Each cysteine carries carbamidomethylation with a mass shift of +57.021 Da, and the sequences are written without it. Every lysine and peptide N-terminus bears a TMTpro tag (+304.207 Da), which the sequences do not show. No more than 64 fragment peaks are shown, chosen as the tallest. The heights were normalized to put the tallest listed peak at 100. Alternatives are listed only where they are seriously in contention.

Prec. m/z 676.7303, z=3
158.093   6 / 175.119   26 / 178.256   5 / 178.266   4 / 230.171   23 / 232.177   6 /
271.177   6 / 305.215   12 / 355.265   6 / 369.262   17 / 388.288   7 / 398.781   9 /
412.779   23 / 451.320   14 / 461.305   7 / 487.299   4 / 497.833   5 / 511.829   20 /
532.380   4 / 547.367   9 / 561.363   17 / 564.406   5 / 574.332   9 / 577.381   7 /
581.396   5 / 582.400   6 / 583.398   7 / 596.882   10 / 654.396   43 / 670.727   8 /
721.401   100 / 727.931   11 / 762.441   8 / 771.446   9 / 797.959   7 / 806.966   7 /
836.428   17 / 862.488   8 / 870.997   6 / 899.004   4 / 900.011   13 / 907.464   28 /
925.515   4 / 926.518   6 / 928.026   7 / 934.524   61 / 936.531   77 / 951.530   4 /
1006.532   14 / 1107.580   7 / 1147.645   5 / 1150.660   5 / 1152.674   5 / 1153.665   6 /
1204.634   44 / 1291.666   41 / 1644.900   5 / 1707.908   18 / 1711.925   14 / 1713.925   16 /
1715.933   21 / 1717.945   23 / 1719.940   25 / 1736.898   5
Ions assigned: y1+ 175.119, y4+ 487.299, y5+ 574.332, y6+ 721.401, y7+ 836.428, y8+ 907.464, y9+ 1006.532, y10+ 1107.580, y11+ 1204.634, y12+ 1291.666, b1++ 369.262, b2++ 412.779, b3++ 461.305, b4++ 511.829, b5++ 561.363, b6++ 596.882, b7++ 654.396, b8++ 727.931, b9++ 771.446, b10++ 806.966, b11++ 870.997, y1-NH3+ 158.093, y2-NH3+ 271.177, b9-H2O++ 762.441, b10-H2O++ 797.959, b11-NH3++ 862.488, p-H2O+++ 670.727, intact tag 305.215
Peptide: KSPTVADFSAQIR, secure, 99%
Mods: only the fixed ones
Chemical formula: C78[13C]14H152N20[15N]4O26
Calculated mass: 2027.1661 Da
Precursor mass error: +1.5 ppm
Species: Mus musculus
Neutral mass: 2027.169 Da
Residues whose order the peaks leave open: none

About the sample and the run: Organism(s): Mus musculus. Peptides were produced with trypsin as the protease. The peptide ions were fragmented by HCD; the mass spectrometer was Orbitrap Fusion Lumos.